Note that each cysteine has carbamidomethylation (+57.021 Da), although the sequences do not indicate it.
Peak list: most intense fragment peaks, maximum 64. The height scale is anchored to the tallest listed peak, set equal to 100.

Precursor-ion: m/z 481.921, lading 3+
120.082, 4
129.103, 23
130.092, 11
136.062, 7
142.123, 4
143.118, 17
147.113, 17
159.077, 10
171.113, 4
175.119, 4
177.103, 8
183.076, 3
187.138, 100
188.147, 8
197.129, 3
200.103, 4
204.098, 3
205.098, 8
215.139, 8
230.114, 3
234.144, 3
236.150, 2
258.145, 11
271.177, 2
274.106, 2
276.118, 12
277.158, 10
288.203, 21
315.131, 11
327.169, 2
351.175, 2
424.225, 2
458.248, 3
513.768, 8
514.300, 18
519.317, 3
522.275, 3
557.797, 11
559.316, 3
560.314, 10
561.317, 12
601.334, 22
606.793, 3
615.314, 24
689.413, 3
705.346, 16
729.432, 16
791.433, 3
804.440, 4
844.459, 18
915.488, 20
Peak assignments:
ion	m/z
y1	175.12
b2-H2O	197.13
b2	215.14
y2-NH3	271.18
y2	288.20
int. DAQ	315.13
y8++	458.25
y9-NH3++	513.77
y4	514.30
y9++	522.28
y10++	557.80
y5	601.33
y11-NH3++	606.79
y11++	615.31
y6	729.43
y7	844.46
y8	915.49
Peptide call: TIDAQADKSPELR (0.99)
PTMs: none
Elemental formula: C60H102N18O23
Bond coverage: 10 of 12
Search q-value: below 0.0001
Organism: Brucella abortus

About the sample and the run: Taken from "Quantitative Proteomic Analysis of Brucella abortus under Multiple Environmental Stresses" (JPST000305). Sampled organism(s): Brucella abortus. Sample details: strain: 104-M; material: cells. Proteins were digested with trypsin. What were the spectra measured on? Q Exactive.